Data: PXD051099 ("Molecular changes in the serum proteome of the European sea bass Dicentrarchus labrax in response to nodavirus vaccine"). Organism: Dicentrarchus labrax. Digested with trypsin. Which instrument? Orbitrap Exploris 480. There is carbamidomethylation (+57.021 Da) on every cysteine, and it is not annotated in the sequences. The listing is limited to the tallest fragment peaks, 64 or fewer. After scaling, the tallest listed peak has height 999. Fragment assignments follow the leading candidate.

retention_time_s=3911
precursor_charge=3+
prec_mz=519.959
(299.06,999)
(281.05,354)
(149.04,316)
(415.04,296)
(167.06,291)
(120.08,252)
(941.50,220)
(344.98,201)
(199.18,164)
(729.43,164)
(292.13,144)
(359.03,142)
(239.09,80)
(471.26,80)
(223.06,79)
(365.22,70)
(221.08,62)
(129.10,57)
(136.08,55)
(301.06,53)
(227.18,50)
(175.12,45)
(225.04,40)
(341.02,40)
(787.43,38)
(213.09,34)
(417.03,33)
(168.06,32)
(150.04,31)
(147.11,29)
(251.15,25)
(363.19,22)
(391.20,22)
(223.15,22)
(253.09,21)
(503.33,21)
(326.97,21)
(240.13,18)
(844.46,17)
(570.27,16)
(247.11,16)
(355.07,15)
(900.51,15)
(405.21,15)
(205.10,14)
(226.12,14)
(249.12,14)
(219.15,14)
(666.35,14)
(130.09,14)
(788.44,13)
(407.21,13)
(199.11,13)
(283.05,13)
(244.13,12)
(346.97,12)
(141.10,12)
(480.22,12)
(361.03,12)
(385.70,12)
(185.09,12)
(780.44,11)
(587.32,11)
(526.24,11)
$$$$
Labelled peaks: 120.08 Imm-F, 941.50 y8, 199.18 a2, 729.43 y6, 292.13 int SGF, 471.26 y8^2, 365.22 y6^2, 227.18 b2, 175.12 y1, 391.20 int SGFV, 503.33 y4, 844.46 y7, 405.21 int LSGF, 666.35 y12^2
Best hit: ILSGFVPDPESLKR (highly likely)
Modifications: none
Monoisotopic mass: 1556.8562 Da
Explained intensity: 26%
Bond coverage: 6 of 13
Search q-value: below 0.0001
Residues the ladder does not order: S3-V6, P9-E10, S11-K13